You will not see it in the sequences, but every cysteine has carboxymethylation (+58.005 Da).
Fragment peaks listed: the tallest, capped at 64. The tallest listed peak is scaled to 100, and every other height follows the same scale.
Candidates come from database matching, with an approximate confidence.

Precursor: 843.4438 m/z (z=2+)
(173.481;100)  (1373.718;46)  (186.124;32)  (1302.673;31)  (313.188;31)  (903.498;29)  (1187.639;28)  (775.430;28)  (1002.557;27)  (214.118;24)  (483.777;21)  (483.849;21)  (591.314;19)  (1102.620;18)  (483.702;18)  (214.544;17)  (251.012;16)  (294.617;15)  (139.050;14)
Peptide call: NVVADNAVQALSSELR
Confidence: 99%
Cleavages seen: 8 of 15
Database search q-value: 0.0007
Organism: Mytilus edulis
Matched peaks:
m/z 591.314: y5
m/z 775.430: y7
m/z 903.498: y8
m/z 1002.557: y9
m/z 1187.639: y11
m/z 1302.673: y12
m/z 1373.718: y13
m/z 214.118: b2
m/z 313.188: b3
m/z 186.124: a2

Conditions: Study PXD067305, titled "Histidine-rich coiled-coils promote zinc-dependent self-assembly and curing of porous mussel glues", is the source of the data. This one is from Mytilus edulis. The study examines a histidine-rich mussel foot protein (mefp-12) and its role in zinc-dependent assembly and curing of mussel adhesive plaques. Gel bands of mussel glue proteins were analysed by proteomics to identify proteins. Protease used: trypsin. MS instrument: Orbitrap Fusion.